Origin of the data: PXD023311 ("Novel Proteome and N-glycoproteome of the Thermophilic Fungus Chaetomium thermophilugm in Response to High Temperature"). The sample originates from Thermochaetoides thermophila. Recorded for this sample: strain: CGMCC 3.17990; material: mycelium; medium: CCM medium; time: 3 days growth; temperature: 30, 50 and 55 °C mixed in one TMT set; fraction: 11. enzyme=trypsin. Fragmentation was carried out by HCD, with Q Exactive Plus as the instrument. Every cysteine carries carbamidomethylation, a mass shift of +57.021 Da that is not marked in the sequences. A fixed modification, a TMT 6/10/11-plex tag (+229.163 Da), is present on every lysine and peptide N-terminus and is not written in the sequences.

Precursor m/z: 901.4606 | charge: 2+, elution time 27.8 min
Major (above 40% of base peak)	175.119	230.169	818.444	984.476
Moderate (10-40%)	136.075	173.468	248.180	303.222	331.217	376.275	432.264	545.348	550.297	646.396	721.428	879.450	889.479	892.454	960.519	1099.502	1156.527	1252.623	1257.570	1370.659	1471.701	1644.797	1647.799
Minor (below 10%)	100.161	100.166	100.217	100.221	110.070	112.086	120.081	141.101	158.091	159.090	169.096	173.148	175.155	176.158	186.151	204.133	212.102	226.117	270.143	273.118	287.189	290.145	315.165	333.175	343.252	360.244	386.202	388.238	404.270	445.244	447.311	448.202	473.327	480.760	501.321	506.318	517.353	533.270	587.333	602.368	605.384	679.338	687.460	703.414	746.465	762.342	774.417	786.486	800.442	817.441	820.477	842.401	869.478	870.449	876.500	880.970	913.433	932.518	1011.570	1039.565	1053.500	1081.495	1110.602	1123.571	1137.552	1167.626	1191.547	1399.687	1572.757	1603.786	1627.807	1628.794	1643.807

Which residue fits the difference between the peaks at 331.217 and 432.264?
It works out to 101.047, which fits threonine (T) (residue mass 101.048).

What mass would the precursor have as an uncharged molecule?
1800.907 Da [(m/z − 1.00728) × 2].

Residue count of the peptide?
The peptide has 14 residues.

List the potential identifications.
TTLTGN[+0.9840]AAYEFLDR - 0.99

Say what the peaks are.
984.476 [y8], 818.444 [b6], 175.119 [y1], 230.169 [intact tag], 1257.570 [y11], 432.264 [b2], 960.519 [b8], 545.348 [b3], 550.297 [y4], 1252.623 [b10], 331.217 [b1], 1156.527 [y10], 889.479 [b7], 646.396 [b4], 892.454 [parent-H2O^2], 1471.701 [y13], 136.075 [imm. Y], 1099.502 [y9], 1370.659 [y12], 303.222 [a1], 703.414 [b5], 120.081 [imm. F], 1123.571 [b9], 1081.495 [y9-H2O], 913.433 [y7], 1627.807 [b13], 517.353 [a3], 842.401 [y6], 273.118 [y2-NH3], 1399.687 [b11], 290.145 [y2], 158.091 [y1-NH3], 404.270 [a2], 386.202 [y3-NH3], 533.270 [y4-NH3], 679.338 [y5], 932.518 [a8], 112.086 [imm. R-NH3]

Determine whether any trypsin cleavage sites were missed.
There are none.

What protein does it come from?
Mitochondrial ribosomal protein l7-like protein (CTHT_0062090, G0SE17, Chaetomium thermophilum), residues 252 to 265.